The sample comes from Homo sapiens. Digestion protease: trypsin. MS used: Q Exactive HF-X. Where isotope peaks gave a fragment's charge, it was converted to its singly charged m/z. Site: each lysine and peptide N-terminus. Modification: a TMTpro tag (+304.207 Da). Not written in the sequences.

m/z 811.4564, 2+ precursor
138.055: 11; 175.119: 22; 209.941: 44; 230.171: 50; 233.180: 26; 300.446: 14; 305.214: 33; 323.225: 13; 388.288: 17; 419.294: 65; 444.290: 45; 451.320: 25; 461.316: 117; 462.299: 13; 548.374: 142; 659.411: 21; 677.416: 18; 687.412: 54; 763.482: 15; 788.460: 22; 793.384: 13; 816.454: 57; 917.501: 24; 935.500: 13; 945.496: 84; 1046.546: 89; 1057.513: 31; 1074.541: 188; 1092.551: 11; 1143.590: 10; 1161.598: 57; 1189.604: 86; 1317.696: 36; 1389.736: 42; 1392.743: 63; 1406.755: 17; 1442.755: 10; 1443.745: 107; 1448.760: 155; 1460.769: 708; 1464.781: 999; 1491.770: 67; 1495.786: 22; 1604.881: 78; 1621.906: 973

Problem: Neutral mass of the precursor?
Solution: Neutral mass = 2 × (m/z − 1.00728) = 1620.898 Da.

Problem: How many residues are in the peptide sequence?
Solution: Length: 8 residues.

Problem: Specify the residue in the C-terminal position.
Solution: Lysine (K).

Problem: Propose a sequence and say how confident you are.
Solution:
  RPEEEEPK [confident]

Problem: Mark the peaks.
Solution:
precursor	1621.906
b6	1074.541
y2	548.374
b1	461.316
a6	1046.546
b5	945.496
b4	816.454
y7	1161.598
b3	687.412
intact tag	305.214
b6-NH3	1057.513
y1	451.320
a5	917.501
a4	788.460
a3	659.411
y3	677.416
y5	935.500
y7-H2O	1143.590

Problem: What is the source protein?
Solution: Titin (TTN, Q8WZ42), residues 11883 to 11890.

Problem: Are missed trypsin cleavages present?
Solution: None were missed.